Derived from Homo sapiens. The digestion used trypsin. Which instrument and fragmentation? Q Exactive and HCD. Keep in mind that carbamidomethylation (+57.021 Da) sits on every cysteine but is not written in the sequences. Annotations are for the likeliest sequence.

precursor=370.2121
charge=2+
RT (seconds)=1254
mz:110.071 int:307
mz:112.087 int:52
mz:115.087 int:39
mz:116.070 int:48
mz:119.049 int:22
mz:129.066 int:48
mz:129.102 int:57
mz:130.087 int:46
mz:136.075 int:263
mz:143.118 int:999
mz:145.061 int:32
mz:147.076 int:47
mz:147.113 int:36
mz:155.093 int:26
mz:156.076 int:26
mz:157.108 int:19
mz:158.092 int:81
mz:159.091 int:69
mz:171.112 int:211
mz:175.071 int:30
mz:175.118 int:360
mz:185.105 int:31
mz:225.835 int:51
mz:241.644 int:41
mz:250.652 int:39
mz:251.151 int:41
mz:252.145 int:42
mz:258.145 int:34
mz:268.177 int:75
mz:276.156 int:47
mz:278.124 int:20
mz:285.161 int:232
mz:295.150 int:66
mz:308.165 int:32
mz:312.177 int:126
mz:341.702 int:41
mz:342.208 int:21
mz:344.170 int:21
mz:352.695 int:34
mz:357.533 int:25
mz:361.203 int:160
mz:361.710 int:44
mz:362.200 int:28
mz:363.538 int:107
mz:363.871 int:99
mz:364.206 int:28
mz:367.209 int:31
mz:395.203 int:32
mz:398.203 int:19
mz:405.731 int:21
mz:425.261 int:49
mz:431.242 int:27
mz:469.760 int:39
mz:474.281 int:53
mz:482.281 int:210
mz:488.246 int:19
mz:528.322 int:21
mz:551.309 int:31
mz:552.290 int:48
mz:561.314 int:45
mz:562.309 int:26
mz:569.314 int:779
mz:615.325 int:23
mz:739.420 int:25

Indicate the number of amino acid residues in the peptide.
It contains 7 residues.

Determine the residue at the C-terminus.
R, that is, arginine.

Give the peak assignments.
y1 +R: 175.118
y2 +H: 312.177
y3 +L: 425.261
y4 +G: 482.281
y4^2: 241.644
y5 +S: 569.314
y5^2: 285.161
y6^2 +L: 341.702
b2 +GL: 171.112
b3 +S: 258.145
y1-H2O: 157.108
y1-NH3: 158.092
y2-NH3: 295.150
y5-NH3: 552.290
y5-H2O^2: 276.156
a2: 143.118
p: 739.420
internal-SG: 145.061
internal-LH: 251.151
internal-SGLH: 395.203
Imm-H: 110.071
Imm-R-NH3: 112.087

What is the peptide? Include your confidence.
  GLSGLHR (prob. 0.99)

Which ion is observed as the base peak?
The m/z 143.118 peak is a2, meaning the first 2 residues (GL), charge 1+, minus CO.

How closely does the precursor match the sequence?
The theoretical m/z is 370.2141, which gives an error of -5.4 ppm.

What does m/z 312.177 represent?
It is y2 at m/z 312.177: the last 2 residues (HR), charge 1+.

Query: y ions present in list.
y1, y2, y3, y4, y5 and y6.